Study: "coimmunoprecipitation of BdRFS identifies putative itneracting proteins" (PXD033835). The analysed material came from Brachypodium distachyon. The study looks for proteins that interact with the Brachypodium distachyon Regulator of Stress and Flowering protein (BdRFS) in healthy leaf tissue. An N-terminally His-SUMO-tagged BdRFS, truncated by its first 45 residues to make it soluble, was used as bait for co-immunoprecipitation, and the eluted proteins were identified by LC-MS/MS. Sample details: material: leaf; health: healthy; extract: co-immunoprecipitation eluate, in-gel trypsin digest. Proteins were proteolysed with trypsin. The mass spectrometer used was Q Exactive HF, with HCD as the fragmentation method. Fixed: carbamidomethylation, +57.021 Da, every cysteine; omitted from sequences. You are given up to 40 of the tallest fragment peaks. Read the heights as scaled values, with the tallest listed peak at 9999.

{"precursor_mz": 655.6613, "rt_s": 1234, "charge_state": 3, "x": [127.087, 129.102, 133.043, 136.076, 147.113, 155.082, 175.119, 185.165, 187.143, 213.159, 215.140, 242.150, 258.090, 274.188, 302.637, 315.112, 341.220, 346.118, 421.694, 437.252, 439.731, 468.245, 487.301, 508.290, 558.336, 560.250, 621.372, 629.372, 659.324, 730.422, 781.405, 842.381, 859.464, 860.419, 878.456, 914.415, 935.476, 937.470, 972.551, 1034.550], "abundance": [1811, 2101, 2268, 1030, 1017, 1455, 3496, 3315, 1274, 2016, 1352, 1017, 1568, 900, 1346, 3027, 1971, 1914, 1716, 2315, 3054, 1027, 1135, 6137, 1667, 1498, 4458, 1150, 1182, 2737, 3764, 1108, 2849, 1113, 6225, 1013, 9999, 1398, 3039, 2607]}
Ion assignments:
935.48,y8
878.46,y7
508.29,y4
621.37,y5
781.41,y6
175.12,y1
439.73,y7(2+)
315.11,int GPC
1034.55,y9
437.25,y3
133.04,immonium C(cam)
346.12,int CGQ
127.09,int GP-CO
258.09,int PC
560.25,b5
155.08,int GP
215.14,b2
187.14,a2
659.32,b6
842.38,b8-H2O
136.08,immonium Y
468.25,y8(2+)
914.42,b9-NH3
274.19,y2
Sequence: LTCGQVNSAVGPCIAYVR
Estimated probability: 99%
Alternative assignments: none close
PTMs: only the fixed ones
Formula: C83H137N25O26S2
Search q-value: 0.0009
Peptide ends: one end was not made by the enzyme